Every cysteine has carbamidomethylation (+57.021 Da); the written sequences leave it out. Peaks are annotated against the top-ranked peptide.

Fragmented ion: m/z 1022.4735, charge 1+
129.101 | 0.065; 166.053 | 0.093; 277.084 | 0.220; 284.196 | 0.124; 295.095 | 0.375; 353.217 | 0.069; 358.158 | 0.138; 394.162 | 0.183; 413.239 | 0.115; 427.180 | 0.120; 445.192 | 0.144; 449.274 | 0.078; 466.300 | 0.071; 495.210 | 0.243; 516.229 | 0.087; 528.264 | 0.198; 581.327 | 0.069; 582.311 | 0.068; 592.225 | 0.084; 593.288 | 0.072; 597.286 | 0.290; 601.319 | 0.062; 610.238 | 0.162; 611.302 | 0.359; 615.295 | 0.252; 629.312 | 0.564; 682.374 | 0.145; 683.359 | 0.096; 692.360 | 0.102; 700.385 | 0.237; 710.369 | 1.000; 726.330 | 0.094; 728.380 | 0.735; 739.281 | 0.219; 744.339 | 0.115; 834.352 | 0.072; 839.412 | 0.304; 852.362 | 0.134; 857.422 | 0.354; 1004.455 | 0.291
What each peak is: y1 +M[Oxidation] (166.05), y2 +E (295.10), y3 +V (394.16), y4 +T (495.21), y5 +D (610.24), y6 +E (739.28), y7 +I (852.36), b3 +GLI (284.20), b4 +E (413.24), b5 +D (528.26), b6 +T (629.31), b7 +V (728.38), b8 +E (857.42), y2-H2O (277.08), y5-H2O (592.23), y7-H2O (834.35), b6-H2O (611.30), b7-H2O (710.37), b8-H2O (839.41), a6 (601.32), a7 (700.39), prec-H2O (1004.46), int IED (358.16), int EDTV (445.19)
Best match: GLIEDTVEM[Oxidation]
Confidence in the match: 99%
PTMs: oxidation on M9 | Formula: C42H71N9O18S | Theoretical neutral mass: 1021.4638 Da | Backbone bonds with an ion: 7 of 8 | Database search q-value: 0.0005 | From protein: Son of sevenless homolog 2 (SOS2, Q07890) | Precursor neutral mass: 1021.466 Da | Order not fixed by the main ion series: G1-L2

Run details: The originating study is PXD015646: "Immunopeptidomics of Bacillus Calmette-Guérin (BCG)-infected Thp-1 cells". Sample details: organism: Homo sapiens infected with Mycobacterium bovis BCG; strain: THP-1; material: macrophage-like cells (PMA-differentiated); treatment: infection with BCG-GFP; extract: HLA class I-bound peptides (W6/32 immunoprecipitation); fraction: pooled even HPLC fractions. Digestion enzyme: none used. Mass spectrometer: Orbitrap Fusion Lumos.